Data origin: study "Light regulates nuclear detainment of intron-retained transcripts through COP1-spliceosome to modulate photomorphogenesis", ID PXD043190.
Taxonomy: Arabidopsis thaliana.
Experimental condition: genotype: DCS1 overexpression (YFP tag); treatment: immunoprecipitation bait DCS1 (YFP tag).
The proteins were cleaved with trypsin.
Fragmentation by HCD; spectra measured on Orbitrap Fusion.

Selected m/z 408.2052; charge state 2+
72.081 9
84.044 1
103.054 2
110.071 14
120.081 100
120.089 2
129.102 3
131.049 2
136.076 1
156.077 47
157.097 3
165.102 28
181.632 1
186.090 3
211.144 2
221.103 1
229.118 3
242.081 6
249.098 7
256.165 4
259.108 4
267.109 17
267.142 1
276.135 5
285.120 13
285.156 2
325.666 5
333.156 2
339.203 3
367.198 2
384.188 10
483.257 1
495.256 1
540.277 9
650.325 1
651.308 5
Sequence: FQGVVEH (confident)
Modifications: none
Cleavages seen: 5 of 6
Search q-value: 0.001
Observed mass: 814.396 Da
Termini: one end was not made by the enzyme
Residues whose order the peaks leave open: F1-Q2
Ions assigned:
72.081 9 imm. V
84.044 1 imm. E-H2O
103.054 2 ?
110.071 14 imm. H
120.081 100 imm. F
120.089 2 ?
129.102 3 int(GV-CO)
131.049 2 ?
136.076 1 ?
156.077 47 y1
157.097 3 int(GV)
165.102 28 ?
181.632 1 ?
186.090 3 ?
211.144 2 ?
221.103 1 ?
229.118 3 int(VE)
242.081 6 ?
249.098 7 ?
256.165 4 int(GVV)
259.108 4 b2-NH3
267.109 17 y2-H2O
267.142 1 ?
276.135 5 b2
285.120 13 y2
285.156 2 int(QGV)
325.666 5 y6-H2O++
333.156 2 b3
339.203 3 ?
367.198 2 ?
384.188 10 y3
483.257 1 y4
495.256 1 ?
540.277 9 y5
650.325 1 y6-H2O
651.308 5 y6-NH3